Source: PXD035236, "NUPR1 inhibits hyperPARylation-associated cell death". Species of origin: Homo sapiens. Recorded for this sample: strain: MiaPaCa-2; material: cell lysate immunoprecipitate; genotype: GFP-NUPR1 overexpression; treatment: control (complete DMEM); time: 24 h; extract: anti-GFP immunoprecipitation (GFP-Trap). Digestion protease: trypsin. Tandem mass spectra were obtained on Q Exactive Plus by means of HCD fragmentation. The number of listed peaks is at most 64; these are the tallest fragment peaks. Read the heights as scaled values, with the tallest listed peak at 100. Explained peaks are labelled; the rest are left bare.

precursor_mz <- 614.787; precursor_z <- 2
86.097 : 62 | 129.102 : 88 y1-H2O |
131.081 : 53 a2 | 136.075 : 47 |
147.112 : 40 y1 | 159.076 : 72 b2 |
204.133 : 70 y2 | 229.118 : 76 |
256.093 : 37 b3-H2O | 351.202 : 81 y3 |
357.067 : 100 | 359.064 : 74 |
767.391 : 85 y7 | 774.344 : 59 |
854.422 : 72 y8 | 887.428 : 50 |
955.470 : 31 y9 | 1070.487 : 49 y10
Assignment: ASDTSSETVFGK - 99%
Formula: C51H81N13O22; Calculated mass: 1227.5619 Da; Explained intensity: 59%; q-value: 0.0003; From protein: Leucine zipper protein 1 (LUZP1, Q86V48); Measured neutral mass: 1227.559 Da